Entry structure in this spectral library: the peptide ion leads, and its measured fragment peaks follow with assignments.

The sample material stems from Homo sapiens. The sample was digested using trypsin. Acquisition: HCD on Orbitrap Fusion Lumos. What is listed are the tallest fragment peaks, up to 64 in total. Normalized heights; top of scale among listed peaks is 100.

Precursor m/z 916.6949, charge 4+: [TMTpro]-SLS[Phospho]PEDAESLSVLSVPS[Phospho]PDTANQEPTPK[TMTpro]
171.112 = 6 int(PT-CO)
178.401 = 5
199.107 = 8 int(PT)
201.086 = 6 int(AE)
265.057 = 5 int(S[Phospho]P)
270.107 = 6
270.144 = 12
274.689 = 16 y2++
369.212 = 6
411.150 = 6
451.319 = 12 y1
458.239 = 29
464.176 = 8
477.137 = 9 int(PS[Phospho]PD)
482.187 = 5
493.758 = 22
505.329 = 7 b2
507.228 = 13
542.746 = 29
547.369 = 5
548.371 = 91 y2
551.244 = 6
558.279 = 17
574.351 = 23 b3-H3PO4
592.790 = 15
601.796 = 8
607.268 = 22
641.778 = 14
649.419 = 7 y3
650.783 = 13
659.403 = 6
672.327 = 8 b3
692.847 = 6
698.320 = 14
724.288 = 6
728.461 = 7 y4-H2O
732.831 = 8
741.836 = 15
745.468 = 6
746.471 = 100 y4
750.841 = 8
751.393 = 9 y11++
793.343 = 5
834.429 = 14 y13-H3PO4++
853.329 = 6
857.503 = 10 y5-H2O
874.412 = 7 y13-H2O++
874.909 = 9 y13-NH3++
875.513 = 11 y5
883.417 = 34 y13++
898.422 = 17 b5
905.361 = 6
922.387 = 13
1003.571 = 7 y6
1013.448 = 30 b6
1020.363 = 14
1084.485 = 21 b7
1115.552 = 8 b8-H3PO4
1117.614 = 11 y7
1213.527 = 25 b8
1282.548 = 21 b9-H2O
1300.559 = 5 b9
1395.633 = 5 b10-H2O
1482.664 = 12 b11-H2O
Chance of being right: 0.95

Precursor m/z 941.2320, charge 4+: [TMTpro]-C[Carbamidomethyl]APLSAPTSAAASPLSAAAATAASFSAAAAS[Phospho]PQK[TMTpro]
178.396 = 17
250.118 = 11
268.128 = 13
280.165 = 9 int(PLS-H2O)
298.176 = 6 int(PLS)
317.171 = 7
338.719 = 7 y3++
339.166 = 19
357.176 = 7 int(SAPT)
373.229 = 8 y4-H3PO4++
376.251 = 6
408.223 = 10
408.748 = 6 y5-H3PO4++
428.213 = 7 int(PTSAA)
443.742 = 15
445.273 = 21
451.319 = 34 y1
465.244 = 9 b1
470.240 = 8
527.282 = 8
536.281 = 24 b2
538.351 = 6
586.308 = 8
621.826 = 18
666.351 = 7
676.429 = 51 y3
697.401 = 8
701.414 = 9
712.341 = 8
745.451 = 15 y4-H3PO4
746.418 = 18 b4
795.377 = 19
799.443 = 11
812.404 = 7
815.438 = 7 b5-H2O
816.488 = 29 y5-H3PO4
825.459 = 51
833.449 = 24 b5
843.470 = 64
861.480 = 7
886.475 = 19 b6-H2O
887.525 = 14 y6-H3PO4
892.940 = 8
895.442 = 7
897.420 = 15
904.485 = 100 b6
913.455 = 7
914.464 = 7 y5
923.436 = 84
939.472 = 14
958.561 = 15 y7-H3PO4
985.501 = 8 y6
1029.599 = 7 y8-H3PO4
1052.555 = 8
1053.557 = 9
1056.536 = 7 y7
1116.629 = 12 y9-H3PO4
1214.604 = 6 y9
1331.690 = 8 b11
1350.728 = 9 y11-H3PO4
1402.725 = 7 b12
1403.729 = 8 b12 iso1
1421.764 = 6 y12-H3PO4
1489.757 = 13 b13
Chance of being right: 0.99

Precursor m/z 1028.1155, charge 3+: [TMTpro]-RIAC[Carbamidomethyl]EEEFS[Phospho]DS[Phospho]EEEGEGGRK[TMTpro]
178.396 = 3
230.169 = 1
305.214 = 2 tag ion
361.235 = 4 y4++
388.287 = 2
451.319 = 2 y1
454.267 = 6 y6++
461.315 = 2 b1
518.788 = 3 y7++
583.309 = 3 y8++
596.800 = 2 b7++
647.830 = 3 y9++
670.334 = 1 b8++
682.341 = 6 y10-H3PO4++
691.346 = 1
731.334 = 2 y10++
739.855 = 3 y11-H3PO4++
762.358 = 2 b10-H3PO4++
774.364 = 2
847.898 = 2
907.526 = 1 y6
912.419 = 2
925.913 = 1
934.507 = 2 b5
943.875 = 1
947.459 = 1
948.789 = 1
951.121 = 2
953.127 = 1
953.465 = 4
956.793 = 10
957.125 = 24
962.796 = 100
968.800 = 22
977.444 = 1
989.456 = 2
989.785 = 5
995.459 = 17 prec-H3PO4+++
1001.460 = 1
1063.551 = 2 b6
1164.599 = 1 a7
1192.592 = 3 b7
1213.538 = 1
1219.036 = 2
1227.541 = 5
1328.107 = 1
1329.110 = 1
1339.660 = 2 b8
1345.620 = 1
1354.121 = 2
1354.615 = 3
1362.629 = 2
1363.125 = 9
1372.128 = 2
1377.125 = 1
1377.622 = 3
1408.681 = 2 b9-H3PO4
1412.617 = 1
1523.708 = 6 b10-H3PO4
1541.719 = 1
Chance of being right: 0.99